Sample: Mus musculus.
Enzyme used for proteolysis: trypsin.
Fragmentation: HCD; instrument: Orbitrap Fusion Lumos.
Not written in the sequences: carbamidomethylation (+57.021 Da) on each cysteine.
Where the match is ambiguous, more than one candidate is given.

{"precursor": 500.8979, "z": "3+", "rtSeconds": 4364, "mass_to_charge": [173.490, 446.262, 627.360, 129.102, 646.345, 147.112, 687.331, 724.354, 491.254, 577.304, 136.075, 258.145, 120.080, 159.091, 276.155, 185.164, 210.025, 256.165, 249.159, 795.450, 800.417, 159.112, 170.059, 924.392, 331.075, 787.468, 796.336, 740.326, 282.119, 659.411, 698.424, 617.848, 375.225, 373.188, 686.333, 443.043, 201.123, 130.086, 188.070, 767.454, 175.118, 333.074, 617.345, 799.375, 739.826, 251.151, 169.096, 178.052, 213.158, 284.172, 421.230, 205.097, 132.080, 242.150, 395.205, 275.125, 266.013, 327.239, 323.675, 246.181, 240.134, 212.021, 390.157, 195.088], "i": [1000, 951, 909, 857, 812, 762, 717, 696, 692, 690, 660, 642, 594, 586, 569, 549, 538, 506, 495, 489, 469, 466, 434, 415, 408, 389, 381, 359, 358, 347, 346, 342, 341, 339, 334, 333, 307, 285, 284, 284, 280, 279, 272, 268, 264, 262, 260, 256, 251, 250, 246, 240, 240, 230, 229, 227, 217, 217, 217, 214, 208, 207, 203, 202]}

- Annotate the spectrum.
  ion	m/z
y1 +K	147.112
y2 +E	276.155
y3 +V	375.225
y4 +A	446.262
y5 +M	577.304
b6	796.336
b7 +Q	924.392
y1-H2O	129.102
y1-NH3	130.086
y2-H2O	258.145
b6-NH3²⁺	390.157
imm(W)	159.091

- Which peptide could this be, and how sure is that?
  {"WLHN[Deamidated]EDQMAVEK": "90%"}